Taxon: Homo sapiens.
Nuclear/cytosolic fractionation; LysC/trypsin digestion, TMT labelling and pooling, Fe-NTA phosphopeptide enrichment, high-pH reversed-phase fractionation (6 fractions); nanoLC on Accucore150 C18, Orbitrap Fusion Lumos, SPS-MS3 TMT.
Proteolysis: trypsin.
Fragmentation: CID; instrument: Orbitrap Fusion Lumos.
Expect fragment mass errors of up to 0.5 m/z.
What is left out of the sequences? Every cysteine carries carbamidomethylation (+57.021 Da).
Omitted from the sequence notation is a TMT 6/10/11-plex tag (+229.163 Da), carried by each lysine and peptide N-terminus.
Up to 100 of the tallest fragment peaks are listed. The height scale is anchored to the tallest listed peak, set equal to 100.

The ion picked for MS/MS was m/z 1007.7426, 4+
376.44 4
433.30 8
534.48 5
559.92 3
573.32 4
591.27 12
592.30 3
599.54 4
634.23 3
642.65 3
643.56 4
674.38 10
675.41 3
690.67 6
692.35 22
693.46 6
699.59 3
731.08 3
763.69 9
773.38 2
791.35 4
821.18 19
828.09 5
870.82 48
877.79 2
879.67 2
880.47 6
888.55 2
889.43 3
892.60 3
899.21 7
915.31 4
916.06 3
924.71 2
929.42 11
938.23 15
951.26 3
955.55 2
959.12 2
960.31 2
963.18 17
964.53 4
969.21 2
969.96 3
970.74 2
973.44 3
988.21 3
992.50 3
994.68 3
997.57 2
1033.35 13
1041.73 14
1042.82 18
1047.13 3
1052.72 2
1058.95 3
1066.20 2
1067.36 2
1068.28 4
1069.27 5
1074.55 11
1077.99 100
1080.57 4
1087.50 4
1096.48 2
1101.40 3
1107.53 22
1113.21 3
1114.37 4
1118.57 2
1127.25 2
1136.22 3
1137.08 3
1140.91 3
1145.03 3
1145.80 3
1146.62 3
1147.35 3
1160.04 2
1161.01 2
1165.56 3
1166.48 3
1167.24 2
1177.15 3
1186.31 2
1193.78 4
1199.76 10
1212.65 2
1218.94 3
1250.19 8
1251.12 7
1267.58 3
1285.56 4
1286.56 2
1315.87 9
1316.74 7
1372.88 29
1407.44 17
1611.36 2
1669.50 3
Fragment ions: 1077.99 (b19++) | 870.82 (b14++) | 1372.88 (y24++) | 1107.53 (y19-H2O++) | 692.35 (y5) | 821.18 (b13++) | 963.18 (b16++) | 1407.44 (y25-H2O++ or y25-NH3++) | 1041.73 (b18++) | 1033.35 (b18-H2O++ or b18-NH3++) | 591.27 (y4) | 674.38 (y5-H2O) | 1315.87 (b23++) | 763.69 (b12++) | 433.30 (y2) | 1250.19 (b22++) | 693.46 (y5 13C) | 1285.56 (y10) | 573.32 (y4-H2O) | 791.35 (y6) | 592.30 (y4 13C) | 1145.03 (y20++) | 892.60 (y7) | 955.55 (b7) | 1286.56 (y10 13C) | 1118.57 (y9)
Sequences that fit:
1) GISEDSHLESLQDVGQSAAPTFMIS[+79.9663]PETVTGTGK (confident)
Elemental formula: C164[13C]8H278N41[15N]2O63PS | Theoretical neutral mass: 4026.9539 Da | Precursor mass error: -3.1 ppm | Share of listed intensity explained: 58% | Backbone bonds with an ion: 17 of 33 | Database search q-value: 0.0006 | Protein: Microtubule-associated protein 4 (MAP4, P27816) | Residues: 600-633 | Species: Homo sapiens | Observed mass: 4026.941 Da